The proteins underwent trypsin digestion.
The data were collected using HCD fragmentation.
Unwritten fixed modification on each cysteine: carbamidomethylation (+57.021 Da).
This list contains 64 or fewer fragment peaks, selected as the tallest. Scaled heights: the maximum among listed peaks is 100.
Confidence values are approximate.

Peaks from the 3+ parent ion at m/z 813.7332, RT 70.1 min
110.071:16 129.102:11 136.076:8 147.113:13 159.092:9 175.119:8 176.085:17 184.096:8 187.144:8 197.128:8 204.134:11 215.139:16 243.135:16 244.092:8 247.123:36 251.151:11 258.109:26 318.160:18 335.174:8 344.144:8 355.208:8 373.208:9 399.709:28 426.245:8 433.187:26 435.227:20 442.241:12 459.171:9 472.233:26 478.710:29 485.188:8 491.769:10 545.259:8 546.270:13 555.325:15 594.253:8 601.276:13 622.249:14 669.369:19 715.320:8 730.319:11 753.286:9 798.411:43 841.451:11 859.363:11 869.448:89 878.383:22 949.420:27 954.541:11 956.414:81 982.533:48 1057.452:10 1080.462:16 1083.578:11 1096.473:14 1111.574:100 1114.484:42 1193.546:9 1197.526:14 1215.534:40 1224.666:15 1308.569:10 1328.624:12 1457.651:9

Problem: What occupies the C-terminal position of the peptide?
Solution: Lysine, K.

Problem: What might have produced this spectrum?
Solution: RN(deam)GLLNEALELTGTPEEEHMGK 99%

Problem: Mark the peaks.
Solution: b10 1111.574, b8 869.448, y8 956.414, b9 982.533, b7 798.411, y10 1114.484, y11 1215.534, y8^2+ 478.710, b7^2+ 399.709, y4 472.233, b8^2+ 435.227, b6 669.369, int(LE) 243.135, int(LT) 215.139, immonium H 110.071, b11 1224.666, b5 555.325, y10-H2O 1096.473, y11-H2O 1197.526, int(PEEEH) 622.249, y1 147.113, y5 601.276, y12 1328.624, b4 442.241, y2 204.134, a8 841.451, y6 730.319, y1-H2O 129.102, y7 859.363, a9 954.541, a10 1083.578, b9^2+ 491.769, y9 1057.452, int(LTGT) 373.208, int(PEEEHM) 753.286, y13 1457.651, int(PEEE) 485.188, int(LT-CO) 187.144, y3 335.174, int(NE) 244.092, int(LT-H2O) 197.128

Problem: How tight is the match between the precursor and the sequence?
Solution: By calculation the m/z is 813.7322, which means an error of +1.2 ppm.

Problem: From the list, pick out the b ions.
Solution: b4, b5, b6, b7, b8, b9, b10 and b11.